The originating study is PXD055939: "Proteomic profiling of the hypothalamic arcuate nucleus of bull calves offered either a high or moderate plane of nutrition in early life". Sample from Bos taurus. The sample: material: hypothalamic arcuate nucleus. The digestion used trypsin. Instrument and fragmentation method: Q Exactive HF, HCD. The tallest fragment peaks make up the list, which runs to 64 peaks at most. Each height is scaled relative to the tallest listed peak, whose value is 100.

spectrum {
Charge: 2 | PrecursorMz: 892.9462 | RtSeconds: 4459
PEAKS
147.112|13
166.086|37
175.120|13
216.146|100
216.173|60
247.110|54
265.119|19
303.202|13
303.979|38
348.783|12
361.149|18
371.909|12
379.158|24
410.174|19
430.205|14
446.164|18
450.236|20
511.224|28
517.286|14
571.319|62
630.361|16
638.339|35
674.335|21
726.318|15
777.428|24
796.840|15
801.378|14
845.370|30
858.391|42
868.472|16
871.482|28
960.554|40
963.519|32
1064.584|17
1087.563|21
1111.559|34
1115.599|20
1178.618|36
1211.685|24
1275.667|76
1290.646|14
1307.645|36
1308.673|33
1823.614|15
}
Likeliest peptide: YTNVENTSVFLENVR, probability 0.99
Modifications: none; Calculated mass: 1783.8741 Da; Error: +2.1 ppm; Cleavages seen: 9 of 14; Protein: Mitochondrial calcium uptake family member 3 (MICU3, F1MHU1); Location: 401-415; Species: Bos taurus; Precursor neutral mass: 1783.878 Da
Explained peaks: 175.120: y1, 630.361: y5, 777.428: y6, 963.519: y8, 1064.584: y9, 1178.618: y10, 1307.645: y11, 265.119: b2, 379.158: b3, 1290.646: y11-NH3, 247.110: b2-H2O, 361.149: b3-H2O